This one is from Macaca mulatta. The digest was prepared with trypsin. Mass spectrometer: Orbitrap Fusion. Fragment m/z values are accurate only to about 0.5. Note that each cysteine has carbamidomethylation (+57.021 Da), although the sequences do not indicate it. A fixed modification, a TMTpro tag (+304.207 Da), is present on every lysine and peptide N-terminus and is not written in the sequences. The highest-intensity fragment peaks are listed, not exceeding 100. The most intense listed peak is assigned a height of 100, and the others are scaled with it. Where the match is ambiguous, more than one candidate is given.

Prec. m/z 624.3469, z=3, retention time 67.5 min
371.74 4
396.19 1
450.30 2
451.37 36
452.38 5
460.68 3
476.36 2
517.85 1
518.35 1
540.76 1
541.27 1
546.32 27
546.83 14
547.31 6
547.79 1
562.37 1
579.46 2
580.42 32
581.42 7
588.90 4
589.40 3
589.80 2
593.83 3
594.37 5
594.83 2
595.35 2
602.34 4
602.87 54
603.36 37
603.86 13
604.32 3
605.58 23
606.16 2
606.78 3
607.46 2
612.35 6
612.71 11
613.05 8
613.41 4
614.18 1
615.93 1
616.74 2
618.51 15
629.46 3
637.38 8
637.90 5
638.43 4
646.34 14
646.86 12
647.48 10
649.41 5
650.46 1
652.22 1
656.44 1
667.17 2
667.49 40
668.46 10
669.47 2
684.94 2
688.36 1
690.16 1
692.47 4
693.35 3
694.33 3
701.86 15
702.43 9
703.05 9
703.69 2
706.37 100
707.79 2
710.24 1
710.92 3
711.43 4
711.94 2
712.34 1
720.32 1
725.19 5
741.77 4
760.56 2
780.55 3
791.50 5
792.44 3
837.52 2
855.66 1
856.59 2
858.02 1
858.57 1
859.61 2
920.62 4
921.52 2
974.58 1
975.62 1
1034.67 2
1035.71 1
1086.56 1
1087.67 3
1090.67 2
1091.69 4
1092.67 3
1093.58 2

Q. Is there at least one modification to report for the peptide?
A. None.

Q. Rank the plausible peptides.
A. MQQVENGLSEK, near certain

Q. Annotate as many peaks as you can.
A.
451.37: y1
452.38: y1 isotope
546.32: b7++ or b2-H2O
580.42: y2
581.42: y2 isotope
602.87: b8++
618.51: p-H2O+++
646.34: b9++
649.41: y3-H2O
650.46: y3-H2O isotope
667.49: y3
668.46: y3 isotope
692.47: b3
701.86: b10-H2O++
780.55: y4
791.50: b4
792.44: b4 isotope
920.62: b5
921.52: b5 isotope
1091.69: b7
1092.67: b7 isotope